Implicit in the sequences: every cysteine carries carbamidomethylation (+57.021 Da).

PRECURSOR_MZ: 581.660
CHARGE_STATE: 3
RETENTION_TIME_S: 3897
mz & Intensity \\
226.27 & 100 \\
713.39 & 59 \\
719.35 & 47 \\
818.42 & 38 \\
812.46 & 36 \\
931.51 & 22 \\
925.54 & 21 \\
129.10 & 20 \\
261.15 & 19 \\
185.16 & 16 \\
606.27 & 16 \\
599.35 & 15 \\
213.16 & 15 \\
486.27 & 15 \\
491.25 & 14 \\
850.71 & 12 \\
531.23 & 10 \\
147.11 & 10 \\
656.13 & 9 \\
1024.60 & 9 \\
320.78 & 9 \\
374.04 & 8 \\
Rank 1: KAASAGINVLVIDTENK
Confidence: 99%
PTMs: none
Molecular formula: C75H131N21O26
Monoisotopic mass: 1741.9574 Da
Explained intensity: 71%
Bond coverage: 10 of 16
Taxon: Chlamydomonas reinhardtii
Fragment ions:
m/z 147.11: y1
m/z 261.15: y2
m/z 491.25: y4
m/z 606.27: y5
m/z 719.35: y6
m/z 818.42: y7
m/z 931.51: y8
m/z 486.27: b6
m/z 599.35: b7
m/z 713.39: b8
m/z 812.46: b9
m/z 925.54: b10
m/z 1024.60: b11
m/z 129.10: y1-H2O
m/z 185.16: internal VL-CO
m/z 213.16: internal VL

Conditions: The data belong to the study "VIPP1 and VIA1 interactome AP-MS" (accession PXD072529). The study's record names Synechocystis sp. PCC 6803 and Chlamydomonas reinhardtii. Conditions of this sample: extract: co-immunoprecipitation eluate, in-gel trypsin digest. Proteolysis was carried out with trypsin. How were the ions fragmented? By HCD.